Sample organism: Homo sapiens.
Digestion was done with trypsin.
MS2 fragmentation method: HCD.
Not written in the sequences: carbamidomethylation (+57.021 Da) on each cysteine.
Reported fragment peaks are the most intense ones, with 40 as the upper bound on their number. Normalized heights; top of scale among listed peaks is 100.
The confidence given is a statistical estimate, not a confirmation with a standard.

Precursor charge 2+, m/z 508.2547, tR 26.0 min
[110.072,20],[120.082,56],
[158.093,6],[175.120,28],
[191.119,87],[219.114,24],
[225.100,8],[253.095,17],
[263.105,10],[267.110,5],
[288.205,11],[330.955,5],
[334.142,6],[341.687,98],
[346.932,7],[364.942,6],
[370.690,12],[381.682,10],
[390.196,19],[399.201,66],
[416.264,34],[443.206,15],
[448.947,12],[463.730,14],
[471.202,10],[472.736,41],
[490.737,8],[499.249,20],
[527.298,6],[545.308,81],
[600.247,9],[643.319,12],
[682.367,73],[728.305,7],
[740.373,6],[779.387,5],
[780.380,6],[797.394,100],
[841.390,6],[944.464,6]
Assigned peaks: 175.120 (y1 +R); 288.205 (y2 +L); 416.264 (y3 +Q); 545.308 (y4 +E); 682.367 (y5 +H); 341.687 (y5(2+)); 797.394 (y6 +D); 399.201 (y6(2+)); 944.464 (y7 +F); 472.736 (y7(2+)); 219.114 (b2 +AF); 334.142 (b3 +D); 471.202 (b4 +H); 600.247 (b5 +E); 728.305 (b6 +Q); 841.390 (b7 +L); 158.093 (y1-NH3); 527.298 (y4-H2O); 779.387 (y6-H2O); 390.196 (y6-H2O(2+)); 463.730 (y7-H2O(2+)); 191.119 (a2); 443.206 (a4); 499.249 (prec-H2O(2+)); 225.100 (internal DH-CO); 253.095 (internal DH); 263.105 (internal FD); 267.110 (internal HE); 110.072 (immonium H); 120.082 (immonium F)
Peptide candidates:
#1 AFDHEQLR (99%)
Chemical formula: C44H66N14O14
Theoretical neutral mass: 1014.4883 Da
Precursor error: +6.4 ppm
Matched intensity: 91%
Backbone bonds with an ion: 7 of 7
Measured neutral mass: 1014.495 Da